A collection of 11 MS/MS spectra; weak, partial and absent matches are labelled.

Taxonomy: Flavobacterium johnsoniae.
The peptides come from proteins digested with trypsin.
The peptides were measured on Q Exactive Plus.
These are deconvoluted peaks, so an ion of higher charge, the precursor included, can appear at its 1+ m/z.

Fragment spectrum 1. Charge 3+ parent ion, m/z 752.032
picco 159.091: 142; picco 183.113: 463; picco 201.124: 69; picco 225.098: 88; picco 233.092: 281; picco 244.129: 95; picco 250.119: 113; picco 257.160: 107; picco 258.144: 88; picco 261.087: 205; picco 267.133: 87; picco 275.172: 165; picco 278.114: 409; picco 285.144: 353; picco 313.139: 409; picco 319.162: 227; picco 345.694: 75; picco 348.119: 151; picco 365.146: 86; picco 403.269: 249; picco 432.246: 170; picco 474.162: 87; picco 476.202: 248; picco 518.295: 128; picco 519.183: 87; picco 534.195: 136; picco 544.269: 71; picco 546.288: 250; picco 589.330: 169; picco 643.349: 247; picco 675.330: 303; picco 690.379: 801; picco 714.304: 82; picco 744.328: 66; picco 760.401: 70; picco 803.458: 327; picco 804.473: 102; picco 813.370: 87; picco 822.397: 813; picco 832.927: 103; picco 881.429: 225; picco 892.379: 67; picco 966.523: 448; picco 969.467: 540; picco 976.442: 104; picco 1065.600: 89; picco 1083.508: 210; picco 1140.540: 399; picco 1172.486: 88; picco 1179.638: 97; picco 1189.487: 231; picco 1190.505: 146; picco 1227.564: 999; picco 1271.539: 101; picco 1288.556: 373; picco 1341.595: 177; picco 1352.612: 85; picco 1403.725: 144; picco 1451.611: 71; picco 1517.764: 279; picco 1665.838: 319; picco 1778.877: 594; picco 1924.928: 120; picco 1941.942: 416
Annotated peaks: 244.13 = y2-H2O, 319.16 = y3, 365.15 = int. YNS, 432.25 = y4, 546.29 = y5, 675.33 = y6, 744.33 = y13-NH3++, 822.40 = y7, 969.47 = y8, 1083.51 = y9, 1140.54 = y10, 1227.56 = y11, 1341.60 = y12
Rank 1: TKYDIKYNSGNFFENLGDK isolated at M+1 (confidence 0.99)

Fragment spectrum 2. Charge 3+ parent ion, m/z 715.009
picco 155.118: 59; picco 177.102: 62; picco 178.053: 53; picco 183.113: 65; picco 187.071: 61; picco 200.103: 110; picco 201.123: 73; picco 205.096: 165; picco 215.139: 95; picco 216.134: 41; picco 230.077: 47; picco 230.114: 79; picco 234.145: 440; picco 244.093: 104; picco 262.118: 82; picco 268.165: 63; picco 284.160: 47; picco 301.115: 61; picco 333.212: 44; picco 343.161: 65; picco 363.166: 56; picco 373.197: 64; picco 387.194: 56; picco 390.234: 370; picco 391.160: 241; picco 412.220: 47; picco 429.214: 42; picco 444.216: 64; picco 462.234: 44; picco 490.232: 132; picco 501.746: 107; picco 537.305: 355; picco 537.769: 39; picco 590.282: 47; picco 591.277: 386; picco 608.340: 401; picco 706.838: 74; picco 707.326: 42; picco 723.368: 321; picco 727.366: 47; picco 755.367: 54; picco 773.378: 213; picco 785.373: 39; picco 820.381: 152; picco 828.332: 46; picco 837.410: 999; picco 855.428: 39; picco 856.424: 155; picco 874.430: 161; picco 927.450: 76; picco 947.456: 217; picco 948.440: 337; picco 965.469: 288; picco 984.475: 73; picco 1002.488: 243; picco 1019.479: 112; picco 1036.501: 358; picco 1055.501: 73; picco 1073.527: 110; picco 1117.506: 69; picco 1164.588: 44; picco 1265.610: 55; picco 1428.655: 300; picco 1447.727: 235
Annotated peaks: none
Rank 1: unassigned

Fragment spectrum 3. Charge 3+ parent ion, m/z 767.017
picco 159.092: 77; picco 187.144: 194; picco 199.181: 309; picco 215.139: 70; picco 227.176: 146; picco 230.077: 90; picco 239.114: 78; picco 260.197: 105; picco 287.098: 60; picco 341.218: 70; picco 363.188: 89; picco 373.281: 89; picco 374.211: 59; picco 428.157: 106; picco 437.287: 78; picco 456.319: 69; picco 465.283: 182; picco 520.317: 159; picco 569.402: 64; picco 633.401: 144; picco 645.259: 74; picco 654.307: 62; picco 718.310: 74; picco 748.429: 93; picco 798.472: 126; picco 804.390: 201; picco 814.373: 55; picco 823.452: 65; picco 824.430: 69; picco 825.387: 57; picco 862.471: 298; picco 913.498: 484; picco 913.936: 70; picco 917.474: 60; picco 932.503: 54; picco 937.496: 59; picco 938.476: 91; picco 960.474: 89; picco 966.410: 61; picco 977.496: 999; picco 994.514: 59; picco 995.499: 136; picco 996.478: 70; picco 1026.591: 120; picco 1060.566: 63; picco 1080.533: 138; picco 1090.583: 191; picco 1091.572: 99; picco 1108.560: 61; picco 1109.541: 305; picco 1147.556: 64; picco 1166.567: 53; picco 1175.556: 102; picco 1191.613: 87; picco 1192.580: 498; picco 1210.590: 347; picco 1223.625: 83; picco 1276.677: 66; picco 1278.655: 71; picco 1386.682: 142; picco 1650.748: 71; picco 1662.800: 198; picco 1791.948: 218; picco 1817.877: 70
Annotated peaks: 159.09 = immonium W, 230.08 = b2, 287.10 = b3, 363.19 = y3, 932.50 = y8, 1060.57 = y9, 1223.63 = y10, 1386.68 = y11, 1662.80 = y13
Rank 1: DNGWYFEYYQNDKLVSEK isolated at M+1 (confidence 0.90)

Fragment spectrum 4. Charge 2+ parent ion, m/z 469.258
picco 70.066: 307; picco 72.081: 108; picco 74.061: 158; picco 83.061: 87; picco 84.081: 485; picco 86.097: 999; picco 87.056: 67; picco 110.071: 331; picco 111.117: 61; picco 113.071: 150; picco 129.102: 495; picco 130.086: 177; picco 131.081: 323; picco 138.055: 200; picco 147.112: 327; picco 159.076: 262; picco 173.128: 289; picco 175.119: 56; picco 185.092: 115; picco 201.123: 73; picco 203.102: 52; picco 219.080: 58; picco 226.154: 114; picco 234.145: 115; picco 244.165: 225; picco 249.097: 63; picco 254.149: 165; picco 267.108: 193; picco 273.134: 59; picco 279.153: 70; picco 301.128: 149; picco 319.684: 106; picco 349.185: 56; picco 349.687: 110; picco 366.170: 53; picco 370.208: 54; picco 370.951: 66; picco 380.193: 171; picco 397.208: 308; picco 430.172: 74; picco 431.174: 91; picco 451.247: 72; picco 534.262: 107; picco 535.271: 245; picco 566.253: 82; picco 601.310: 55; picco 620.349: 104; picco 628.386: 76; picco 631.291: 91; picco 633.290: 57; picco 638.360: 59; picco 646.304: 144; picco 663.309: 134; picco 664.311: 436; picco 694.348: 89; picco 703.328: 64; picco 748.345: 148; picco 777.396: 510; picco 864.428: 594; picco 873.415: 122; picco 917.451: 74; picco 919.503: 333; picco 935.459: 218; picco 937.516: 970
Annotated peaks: 70.07 = immonium P, 74.06 = immonium T, 84.08 = immonium K-NH3, 86.10 = immonium L/I, 110.07 = immonium H, 129.10 = y1-H2O, 130.09 = y1-NH3, 147.11 = y1, 226.15 = y2-H2O, 244.17 = y2, 319.68 = y5++, 370.21 = y6++, 566.25 = b5, 620.35 = y5-H2O, 638.36 = y5, 694.35 = b6
Rank 1: (+27.99)-LGTHEKPK (confidence 0.65); other (confidence 0.35)

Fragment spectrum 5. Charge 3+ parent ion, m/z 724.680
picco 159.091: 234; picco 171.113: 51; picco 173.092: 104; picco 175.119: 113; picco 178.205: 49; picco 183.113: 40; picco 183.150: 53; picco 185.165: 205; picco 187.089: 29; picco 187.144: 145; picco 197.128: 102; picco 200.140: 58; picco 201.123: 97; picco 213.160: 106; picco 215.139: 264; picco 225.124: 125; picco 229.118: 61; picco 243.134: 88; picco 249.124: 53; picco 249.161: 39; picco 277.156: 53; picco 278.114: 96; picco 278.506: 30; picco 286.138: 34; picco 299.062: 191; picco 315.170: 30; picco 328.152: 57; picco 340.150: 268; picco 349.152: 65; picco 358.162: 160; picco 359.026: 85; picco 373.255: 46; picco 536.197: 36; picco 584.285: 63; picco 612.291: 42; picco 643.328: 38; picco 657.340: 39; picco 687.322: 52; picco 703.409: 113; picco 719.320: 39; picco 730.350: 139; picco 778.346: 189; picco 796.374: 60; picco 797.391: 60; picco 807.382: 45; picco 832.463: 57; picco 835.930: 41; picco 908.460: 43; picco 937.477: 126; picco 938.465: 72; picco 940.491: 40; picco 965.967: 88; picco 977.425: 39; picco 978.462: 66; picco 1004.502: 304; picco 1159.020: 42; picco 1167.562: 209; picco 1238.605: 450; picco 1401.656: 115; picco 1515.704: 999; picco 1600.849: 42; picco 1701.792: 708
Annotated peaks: 159.09 = immonium W, 175.12 = y1, 201.12 = int. LD-CO, 215.14 = a2, 225.12 = b2-H2O, 229.12 = int. LD, 243.13 = b2, 278.11 = int. GGY, 340.15 = b3-H2O, 349.15 = int. GGYA, 358.16 = b3, 373.26 = y3, 536.20 = int. AYD(+57.02)E, 584.29 = y9++, 703.41 = y6, 832.46 = y7, 1004.50 = y8, 1167.56 = y9, 1238.61 = y10, 1401.66 = y11, 1515.70 = y13, 1701.79 = y14
Rank 1: ELDLWGGYAYD(+57.02)ESKDVVR (confidence 0.70); ELDLWGGYAYDE(+57.02)SKDVVR (confidence 0.05); other (confidence 0.25)
Same sequence; the site is what is uncertain.

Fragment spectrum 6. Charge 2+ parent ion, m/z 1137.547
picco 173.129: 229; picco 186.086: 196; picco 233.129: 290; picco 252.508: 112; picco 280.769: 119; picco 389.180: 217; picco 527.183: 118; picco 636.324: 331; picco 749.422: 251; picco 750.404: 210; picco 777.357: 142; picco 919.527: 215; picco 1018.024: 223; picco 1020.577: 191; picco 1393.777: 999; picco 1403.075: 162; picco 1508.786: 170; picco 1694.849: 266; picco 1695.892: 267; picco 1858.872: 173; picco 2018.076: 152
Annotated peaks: 186.09 = b2, 636.32 = y6, 749.42 = y7, 919.53 = y9, 1020.58 = y10, 1393.78 = y13, 1508.79 = y14, 1694.85 = y16
Rank 1: GQETYGEDPYLTAVLGDAFVK isolated at M+1 (confidence 0.85); other (confidence 0.15)

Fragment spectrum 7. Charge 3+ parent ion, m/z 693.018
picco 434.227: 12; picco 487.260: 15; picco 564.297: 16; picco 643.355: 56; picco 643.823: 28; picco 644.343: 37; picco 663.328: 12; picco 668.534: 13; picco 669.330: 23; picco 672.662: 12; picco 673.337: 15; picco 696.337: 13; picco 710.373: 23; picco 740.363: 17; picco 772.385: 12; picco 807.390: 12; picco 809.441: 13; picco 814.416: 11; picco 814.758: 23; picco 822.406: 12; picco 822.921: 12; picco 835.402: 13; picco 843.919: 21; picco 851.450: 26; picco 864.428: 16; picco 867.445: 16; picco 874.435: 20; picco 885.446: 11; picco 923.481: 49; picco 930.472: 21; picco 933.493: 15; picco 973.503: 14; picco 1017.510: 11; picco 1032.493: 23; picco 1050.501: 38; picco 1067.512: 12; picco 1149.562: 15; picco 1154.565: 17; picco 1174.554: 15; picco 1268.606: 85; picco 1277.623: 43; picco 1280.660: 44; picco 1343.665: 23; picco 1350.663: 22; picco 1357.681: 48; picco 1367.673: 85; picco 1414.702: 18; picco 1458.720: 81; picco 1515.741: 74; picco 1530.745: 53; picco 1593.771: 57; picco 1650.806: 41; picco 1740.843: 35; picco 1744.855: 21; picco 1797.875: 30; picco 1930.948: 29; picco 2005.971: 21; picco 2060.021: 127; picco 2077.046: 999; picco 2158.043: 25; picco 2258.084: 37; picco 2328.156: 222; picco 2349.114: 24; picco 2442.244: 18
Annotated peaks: 644.34 = b11++, 814.42 = b7, 822.41 = b14++, 1032.49 = y9-H2O, 1050.50 = y9, 1149.56 = y10, 1357.68 = b12-NH3
Rank 1: DLMVQRANVIFSD(+57.02)PEASK (confidence 0.35); other (confidence 0.65)

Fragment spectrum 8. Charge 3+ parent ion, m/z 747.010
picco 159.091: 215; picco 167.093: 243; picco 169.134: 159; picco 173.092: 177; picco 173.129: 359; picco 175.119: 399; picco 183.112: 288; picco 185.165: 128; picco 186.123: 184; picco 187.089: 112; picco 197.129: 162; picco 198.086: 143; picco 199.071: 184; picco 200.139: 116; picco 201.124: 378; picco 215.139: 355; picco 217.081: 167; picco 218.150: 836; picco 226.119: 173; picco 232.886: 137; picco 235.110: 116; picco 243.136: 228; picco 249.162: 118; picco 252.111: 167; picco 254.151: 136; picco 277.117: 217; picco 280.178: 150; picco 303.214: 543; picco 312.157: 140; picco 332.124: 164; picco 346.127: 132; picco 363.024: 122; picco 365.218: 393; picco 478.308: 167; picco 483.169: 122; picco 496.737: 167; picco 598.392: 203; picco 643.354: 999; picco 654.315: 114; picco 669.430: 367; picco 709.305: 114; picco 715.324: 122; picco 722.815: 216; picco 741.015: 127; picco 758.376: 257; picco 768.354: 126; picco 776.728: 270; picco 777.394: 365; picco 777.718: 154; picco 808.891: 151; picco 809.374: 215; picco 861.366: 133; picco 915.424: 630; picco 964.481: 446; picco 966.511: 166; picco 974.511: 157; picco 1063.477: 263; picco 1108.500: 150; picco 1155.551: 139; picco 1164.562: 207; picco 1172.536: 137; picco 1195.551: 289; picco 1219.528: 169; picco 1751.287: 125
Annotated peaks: 173.13 = a2, 183.11 = y3++, 200.14 = y2-H2O, 201.12 = b2, 218.15 = y2, 312.16 = b3-H2O, 346.13 = int. SEE, 365.22 = y3, 478.31 = y4, 722.82 = y12-NH3++, 741.02 = parent-H2O+++, 809.37 = y14++, 861.37 = y7, 1063.48 = y18++, 1219.53 = y10
Rank 1: LSEEYGVNKPFNDDELFAK + an aluminium ion in place of three protons (+23.958 Da) (site open) (confidence 0.40); other (confidence 0.60)

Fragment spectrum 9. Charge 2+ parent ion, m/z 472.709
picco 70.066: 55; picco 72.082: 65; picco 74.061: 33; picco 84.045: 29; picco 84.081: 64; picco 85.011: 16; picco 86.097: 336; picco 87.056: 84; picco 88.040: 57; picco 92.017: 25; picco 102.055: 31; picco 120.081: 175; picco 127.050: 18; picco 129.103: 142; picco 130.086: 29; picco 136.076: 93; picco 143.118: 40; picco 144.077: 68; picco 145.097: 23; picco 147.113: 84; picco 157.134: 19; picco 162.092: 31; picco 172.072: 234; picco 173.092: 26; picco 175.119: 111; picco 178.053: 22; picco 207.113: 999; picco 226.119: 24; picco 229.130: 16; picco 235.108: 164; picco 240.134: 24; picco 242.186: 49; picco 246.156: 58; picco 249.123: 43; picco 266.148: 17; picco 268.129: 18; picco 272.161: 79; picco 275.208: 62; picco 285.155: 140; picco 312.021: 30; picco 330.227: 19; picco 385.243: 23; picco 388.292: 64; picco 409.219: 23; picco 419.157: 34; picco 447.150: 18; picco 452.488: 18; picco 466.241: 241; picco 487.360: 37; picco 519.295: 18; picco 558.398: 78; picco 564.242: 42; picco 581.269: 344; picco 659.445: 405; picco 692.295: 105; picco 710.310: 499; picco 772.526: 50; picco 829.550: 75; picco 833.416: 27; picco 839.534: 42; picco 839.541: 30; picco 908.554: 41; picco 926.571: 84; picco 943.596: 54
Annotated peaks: 84.05 = immonium E-H2O, 102.06 = immonium E, 120.08 = immonium F, 136.08 = immonium Y, 175.12 = y1, 207.11 = a2, 229.13 = y2-NH3, 235.11 = b2, 246.16 = y2, 409.22 = y3, 466.24 = y4, 564.24 = y5-NH3, 581.27 = y5, 692.30 = y6-H2O, 710.31 = y6
Rank 1: SFEN(+0.98)GYAR (confidence 0.99)

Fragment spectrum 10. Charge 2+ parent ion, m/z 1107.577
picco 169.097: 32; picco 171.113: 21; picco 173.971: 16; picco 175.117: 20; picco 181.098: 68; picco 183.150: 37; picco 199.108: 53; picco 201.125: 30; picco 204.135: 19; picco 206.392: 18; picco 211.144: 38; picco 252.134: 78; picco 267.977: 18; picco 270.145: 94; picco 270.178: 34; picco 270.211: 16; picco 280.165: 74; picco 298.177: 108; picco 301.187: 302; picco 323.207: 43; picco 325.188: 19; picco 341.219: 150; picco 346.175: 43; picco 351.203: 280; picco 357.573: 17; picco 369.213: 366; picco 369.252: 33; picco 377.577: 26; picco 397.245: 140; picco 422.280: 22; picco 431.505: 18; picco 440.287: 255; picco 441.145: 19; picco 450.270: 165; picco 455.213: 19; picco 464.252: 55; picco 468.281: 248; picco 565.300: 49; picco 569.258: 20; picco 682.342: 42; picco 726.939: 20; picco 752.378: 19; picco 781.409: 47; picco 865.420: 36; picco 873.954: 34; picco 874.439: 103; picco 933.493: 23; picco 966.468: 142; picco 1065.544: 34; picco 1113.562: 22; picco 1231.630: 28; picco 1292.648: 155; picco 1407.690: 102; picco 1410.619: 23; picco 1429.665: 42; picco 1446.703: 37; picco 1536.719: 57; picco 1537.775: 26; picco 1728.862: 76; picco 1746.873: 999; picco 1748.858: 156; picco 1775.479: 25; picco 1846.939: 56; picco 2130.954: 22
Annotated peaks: 169.10 = b2, 171.11 = int. PT-CO, 181.10 = int. PT-H2O, 183.15 = int. PL-CO, 199.11 = int. PT, 201.13 = int. TV, 204.14 = y2, 211.14 = int. PL, 252.13 = b3-H2O, 270.15 = b3, 280.17 = int. PTV-H2O, 298.18 = int. PTV, 301.19 = y3, 341.22 = a4, 351.20 = b4-H2O, 369.21 = b4, 397.25 = int. PTVV, 440.29 = a5, 450.27 = b5-H2O, 455.21 = int. PLEN(+0.98), 464.25 = y4, 468.28 = b5, 565.30 = y5, 569.26 = int. PLEN(+0.98)N, 682.34 = int. PLEN(+0.98)NI, 865.42 = y7, 966.47 = y8, 1065.54 = y9, 1407.69 = y12, 1536.72 = y13, 1728.86 = y15-H2O, 1746.87 = y15
Rank 1: APTVVPLEN(+0.98)NIVTNWTYPGK (confidence 0.90); APTVVPLENN(+0.98)IVTNWTYPGK (confidence 0.05)
Same sequence; the site is what is uncertain.

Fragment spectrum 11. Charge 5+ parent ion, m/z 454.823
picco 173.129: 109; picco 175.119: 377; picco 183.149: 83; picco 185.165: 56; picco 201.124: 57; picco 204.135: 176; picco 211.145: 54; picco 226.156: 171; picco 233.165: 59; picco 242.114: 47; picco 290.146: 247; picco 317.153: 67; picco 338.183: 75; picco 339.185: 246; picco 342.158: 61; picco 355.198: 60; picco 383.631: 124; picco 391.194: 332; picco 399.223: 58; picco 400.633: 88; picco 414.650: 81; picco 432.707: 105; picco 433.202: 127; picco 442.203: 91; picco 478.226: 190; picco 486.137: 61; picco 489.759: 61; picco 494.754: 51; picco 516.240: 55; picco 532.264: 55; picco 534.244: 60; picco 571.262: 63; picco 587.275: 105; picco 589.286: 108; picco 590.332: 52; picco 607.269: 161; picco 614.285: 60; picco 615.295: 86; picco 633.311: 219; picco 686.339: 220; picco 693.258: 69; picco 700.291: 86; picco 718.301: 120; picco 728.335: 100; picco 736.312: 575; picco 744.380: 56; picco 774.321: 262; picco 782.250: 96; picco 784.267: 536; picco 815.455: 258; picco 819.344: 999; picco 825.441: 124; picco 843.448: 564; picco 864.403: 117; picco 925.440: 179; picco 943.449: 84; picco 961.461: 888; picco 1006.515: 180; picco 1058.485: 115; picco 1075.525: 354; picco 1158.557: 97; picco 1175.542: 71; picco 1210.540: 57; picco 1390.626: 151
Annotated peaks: 173.13 = a2, 175.12 = y1, 183.15 = int. PL-CO, 201.12 = b2, 211.15 = int. PL, 226.16 = int. PK, 290.15 = y2, 355.20 = int. PKE, 391.19 = y3, 432.71 = y7++, 478.23 = y4, 494.75 = b9-H2O++, 532.26 = b5, 607.27 = y5, 615.30 = b6-H2O, 633.31 = b6, 718.30 = y6-H2O, 736.31 = y6, 815.46 = a8, 825.44 = b8-H2O, 843.45 = b8, 864.40 = y7, 943.45 = y8-H2O, 961.46 = y8, 1006.52 = b9, 1058.49 = y9-NH3, 1075.53 = b10-H2O
Rank 1: VTGHHTPLYSTNPKEESTDR isolated at M+1 (confidence 0.99)